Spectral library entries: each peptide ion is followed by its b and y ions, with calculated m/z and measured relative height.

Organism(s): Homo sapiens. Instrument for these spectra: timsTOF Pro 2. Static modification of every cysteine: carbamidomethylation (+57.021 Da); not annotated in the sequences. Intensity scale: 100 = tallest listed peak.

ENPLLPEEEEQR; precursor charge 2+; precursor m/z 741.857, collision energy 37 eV
341.146   50.0 = b3
454.230   30.1 = b4
561.263   32.0 = y4
567.314   63.7 = b5
690.305   28.6 = y5
819.348   24.8 = y6
916.401   100.0 = y7
1029.485   41.0 = y8
1142.569   36.0 = y9
1239.622   39.7 = y10

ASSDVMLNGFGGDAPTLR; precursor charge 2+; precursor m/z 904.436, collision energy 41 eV
361.135   70.6 = b4
460.204   70.6 = b5
486.303   81.7 = y4
557.341   100.0 = y5
591.244   63.4 = b6
704.328   38.6 = b7
729.389   55.9 = y7
786.410   53.8 = y8
990.500   44.2 = y10

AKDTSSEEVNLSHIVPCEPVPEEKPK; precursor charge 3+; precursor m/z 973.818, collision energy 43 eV
655.326   84.5 = y11++
727.398   45.4 = y6
805.905   100.0 = b15++
829.932   60.9 = y14++
848.363   54.6 = b8
854.431   61.5 = b16++
947.432   91.4 = b9
1165.589   63.8 = y20++
1210.076   33.9 = b22++
1309.646   27.6 = y11
1408.714   71.2 = y12

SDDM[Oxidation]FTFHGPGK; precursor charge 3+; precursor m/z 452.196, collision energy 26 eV
318.093   32.8 = b3
358.208   69.8 = y4
372.195   71.9 = y7++
445.730   66.4 = y8++
495.267   59.6 = y5
576.761   100.0 = y10++
634.274   70.7 = y11++
642.336   77.9 = y6
743.383   41.3 = y7
890.452   41.7 = y8

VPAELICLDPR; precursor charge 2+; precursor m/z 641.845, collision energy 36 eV
268.166   34.5 = b3
272.172   97.2 = y2
397.208   33.5 = b4
500.283   40.1 = y4
510.292   100.0 = b5
623.376   41.0 = b6
660.313   19.9 = y5
773.397   40.7 = y6
783.407   55.3 = b7
886.482   55.9 = y7
1011.518   35.7 = b9
1015.524   29.8 = y8
1086.561   34.2 = y9
1183.614   31.7 = y10

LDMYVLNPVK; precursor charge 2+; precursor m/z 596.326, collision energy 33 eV
229.118   35.7 = b2
343.234   37.3 = y3
360.159   64.5 = b3
457.277   30.4 = y4
523.222   44.5 = b4
570.361   39.2 = y5
622.291   30.6 = b5
669.429   100.0 = y6
735.375   16.8 = b6
832.493   66.4 = y7
849.417   12.9 = b7
963.533   27.7 = y8
1045.539   21.4 = b9
1078.560   23.3 = y9

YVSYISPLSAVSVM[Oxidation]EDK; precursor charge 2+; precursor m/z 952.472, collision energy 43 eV
263.139   54.9 = b2
350.171   100.0 = b3
538.218   84.0 = y4
626.318   90.3 = b5
637.286   63.2 = y5
713.350   52.1 = b6
724.318   72.9 = y6
981.456   78.5 = y9
1191.593   45.8 = y11
1278.625   61.1 = y12

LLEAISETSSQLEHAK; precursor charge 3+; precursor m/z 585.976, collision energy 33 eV
227.175   61.7 = b2
355.209   100.0 = y3
356.218   47.2 = b3
427.255   52.0 = b4
450.233   56.8 = y8++
484.251   41.1 = y4
540.339   47.6 = b5
565.278   64.1 = y10++
597.336   91.1 = y5
608.794   66.9 = y11++
665.336   94.3 = y12++
700.854   54.1 = y13++
725.394   45.6 = y6
765.376   60.5 = y14++
812.426   23.8 = y7
821.918   41.1 = y15++
899.458   35.5 = y8
1000.506   29.8 = y9
1129.548   27.0 = y10
1159.584   47.6 = b11
1216.580   52.8 = y11

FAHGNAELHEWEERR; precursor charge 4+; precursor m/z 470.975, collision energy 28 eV
295.156   45.0 = y4++
356.172   36.7 = b3
388.196   55.0 = y5++
452.717   56.0 = y6++
460.263   39.1 = y3
521.247   83.8 = y7++
527.236   29.2 = b5
577.789   44.7 = y8++
642.310   65.6 = y9++
711.315   100.0 = b12++
727.316   53.3 = b7
763.361   76.2 = y12++
775.385   43.0 = y5
840.400   47.7 = b8

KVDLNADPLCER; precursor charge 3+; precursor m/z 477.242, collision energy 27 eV
289.142   78.7 = y4++
343.198   29.8 = b3
456.282   87.6 = b4
464.192   100.0 = y3
570.325   69.7 = b5
577.276   69.1 = y4
674.329   87.6 = y5
756.389   33.7 = b7

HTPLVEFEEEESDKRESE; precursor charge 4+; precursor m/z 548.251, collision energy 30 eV
239.114   26.8 = b2
336.167   23.9 = b3
339.184   10.6 = b6++
425.699   27.4 = y7++
449.251   89.2 = b4
477.240   4.8 = b8++
490.220   37.8 = y8++
520.236   22.4 = y4
548.319   18.9 = b5
554.741   11.8 = y9++
606.283   23.3 = b10++
619.263   41.2 = y10++
648.331   100.0 = y5
677.362   45.3 = b6
683.784   19.7 = y11++
757.318   46.8 = y12++
763.358   21.8 = y6
821.839   23.5 = y13++
824.430   16.8 = b7
850.390   25.6 = y7
871.374   26.6 = y14++
953.473   19.3 = b8
978.453   15.2 = b16++
979.433   15.0 = y8
1108.475   20.4 = y9
1237.518   11.8 = y10

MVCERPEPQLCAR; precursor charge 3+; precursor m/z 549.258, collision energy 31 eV
246.156   3.0 = y2
372.695   25.8 = y6++
391.147   15.7 = b3
406.187   18.6 = y3
451.697   5.2 = b7++
519.271   23.5 = y4
563.793   26.2 = y9++
564.252   13.6 = b9++
628.314   27.2 = y10++
647.329   13.3 = y5
676.291   14.6 = b5
708.330   100.0 = y11++
744.382   33.0 = y6
757.864   59.5 = y12++
773.343   12.2 = b6
873.425   7.1 = y7
902.386   8.8 = b7
970.477   12.7 = y8
999.439   11.9 = b8
1127.497   23.1 = b9

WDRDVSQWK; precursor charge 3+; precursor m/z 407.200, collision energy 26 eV
333.192   70.1 = y2
461.251   56.2 = y3
517.257   100.0 = y8++
548.283   69.1 = y4
573.242   74.8 = b4
672.310   58.7 = b5
759.342   45.4 = b6

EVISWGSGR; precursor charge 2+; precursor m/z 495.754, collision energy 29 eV
229.118   52.5 = b2
376.194   38.1 = y4
562.273   62.3 = y5
649.305   100.0 = y6
762.389   41.1 = y7
861.458   35.6 = y8